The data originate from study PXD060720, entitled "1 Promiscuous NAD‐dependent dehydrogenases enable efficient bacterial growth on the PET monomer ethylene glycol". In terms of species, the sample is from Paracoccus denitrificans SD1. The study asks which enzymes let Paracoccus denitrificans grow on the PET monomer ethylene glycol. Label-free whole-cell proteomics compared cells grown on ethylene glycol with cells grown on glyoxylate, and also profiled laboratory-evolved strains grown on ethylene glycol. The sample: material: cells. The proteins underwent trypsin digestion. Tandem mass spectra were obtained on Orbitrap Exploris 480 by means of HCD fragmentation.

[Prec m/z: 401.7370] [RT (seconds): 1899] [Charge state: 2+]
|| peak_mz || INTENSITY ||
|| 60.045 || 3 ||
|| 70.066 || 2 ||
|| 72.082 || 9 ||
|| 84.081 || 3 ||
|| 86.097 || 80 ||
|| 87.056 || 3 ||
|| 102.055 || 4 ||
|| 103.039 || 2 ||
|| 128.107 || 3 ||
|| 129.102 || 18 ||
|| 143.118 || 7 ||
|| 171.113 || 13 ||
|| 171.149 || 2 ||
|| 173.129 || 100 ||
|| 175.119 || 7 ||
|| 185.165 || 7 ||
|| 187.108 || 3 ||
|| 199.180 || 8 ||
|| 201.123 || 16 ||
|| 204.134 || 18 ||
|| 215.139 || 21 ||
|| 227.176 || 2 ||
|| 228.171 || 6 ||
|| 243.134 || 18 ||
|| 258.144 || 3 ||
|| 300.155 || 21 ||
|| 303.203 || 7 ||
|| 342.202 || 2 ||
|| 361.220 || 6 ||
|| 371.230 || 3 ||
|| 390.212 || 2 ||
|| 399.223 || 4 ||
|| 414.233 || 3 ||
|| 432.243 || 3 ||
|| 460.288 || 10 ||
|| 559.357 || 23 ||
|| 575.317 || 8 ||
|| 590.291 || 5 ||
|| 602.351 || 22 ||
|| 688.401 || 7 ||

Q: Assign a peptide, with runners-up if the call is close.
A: SIGIEVKG
Confidence in the match: very high

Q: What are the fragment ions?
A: 204.134 is y2, 303.203 is y3, 432.243 is y4, 602.351 is y6, 201.123 is b2, 258.144 is b3, 371.230 is b4, 187.108 is y2-NH3, 414.233 is y4-H2O, 60.045 is a1, 173.129 is a2, 143.118 is internal IG-CO, 171.113 is internal IG, 228.171 is internal VK, 300.155 is internal GIE, 399.223 is internal GIEV, 72.082 is immonium V, 84.081 is immonium K-NH3, 86.097 is immonium L/I, 102.055 is immonium E
Probably co-isolated: LEVVSVR/2 at m/z 401.24, with 175.119 is y1, 243.134 is b2, 342.202 is b3, 361.220 is y3, 460.288 is y4, 559.357 is y5, 688.401 is y6